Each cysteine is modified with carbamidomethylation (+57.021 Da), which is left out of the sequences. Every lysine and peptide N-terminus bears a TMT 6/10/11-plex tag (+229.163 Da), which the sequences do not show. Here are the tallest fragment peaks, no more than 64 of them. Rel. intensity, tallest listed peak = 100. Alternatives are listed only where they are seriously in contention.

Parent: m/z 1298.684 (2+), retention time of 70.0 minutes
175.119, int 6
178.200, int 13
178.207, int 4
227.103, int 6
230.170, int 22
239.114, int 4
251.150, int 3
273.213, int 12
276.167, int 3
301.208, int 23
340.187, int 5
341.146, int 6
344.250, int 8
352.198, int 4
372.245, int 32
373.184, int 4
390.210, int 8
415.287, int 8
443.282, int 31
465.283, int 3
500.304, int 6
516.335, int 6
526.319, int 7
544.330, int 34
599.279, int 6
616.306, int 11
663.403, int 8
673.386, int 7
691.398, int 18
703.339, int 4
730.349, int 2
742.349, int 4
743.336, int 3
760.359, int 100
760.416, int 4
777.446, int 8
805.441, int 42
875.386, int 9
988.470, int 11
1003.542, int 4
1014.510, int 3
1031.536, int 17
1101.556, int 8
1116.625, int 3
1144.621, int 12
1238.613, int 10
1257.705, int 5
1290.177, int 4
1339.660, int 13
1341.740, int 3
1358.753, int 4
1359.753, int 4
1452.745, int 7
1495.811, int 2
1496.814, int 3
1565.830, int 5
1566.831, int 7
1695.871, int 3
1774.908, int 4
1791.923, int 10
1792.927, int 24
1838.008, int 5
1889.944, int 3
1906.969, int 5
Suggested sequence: AAATFNPELITHILDGSPENTR
Match confidence: 0.99
Next best: none
Mods: only the fixed ones
Elemental formula: C111[13C]4H183N30[15N]O37
Calculated mass: 2595.3496 Da
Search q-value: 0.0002
Neutral mass: 2595.353 Da
Assignments: y1 175.119, internal-PE 227.103, tag ion 230.170, internal-TH 239.114, internal-HI 251.150, a1 273.213, y2 276.167, b1 301.208, internal-PEL 340.187, internal-NPE 341.146, a2 344.250, internal-ITH 352.198, b2 372.245, y3-17 373.184, y3 390.210, a3 415.287, b3 443.282, internal-LITH 465.283, a4 516.335, b4-18 526.319, b4 544.330, y5-17 599.279, y5 616.306, a5 663.403, b5-18 673.386, b5 691.398, y6 703.339, y7-18 742.349, y7-17 743.336, y7 760.359, a6 777.446, b6 805.441, y8 875.386, y9 988.470, a8 1003.542, b8-17 1014.510, b8 1031.536, y10 1101.556, a9 1116.625, b9 1144.621, y11 1238.613, b10 1257.705, precursor-17^2 1290.177, y12 1339.660, b11 1358.753, b11+i 1359.753, y13 1452.745, b12 1495.811, b12+i 1496.814, y14 1565.830, y14+i 1566.831, y16-17 1774.908, y16 1791.923

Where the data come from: Biological source: Mus musculus. Recorded for this sample: run type: fraction series; material: liver; genotype: Hlcs floxed; time: 24 h fasted; tmt mix: eGFP-injected control and iCre-injected Hlcs liver knockout; fraction: 6. The protease used was trypsin. Acquired on Orbitrap Fusion Lumos with HCD.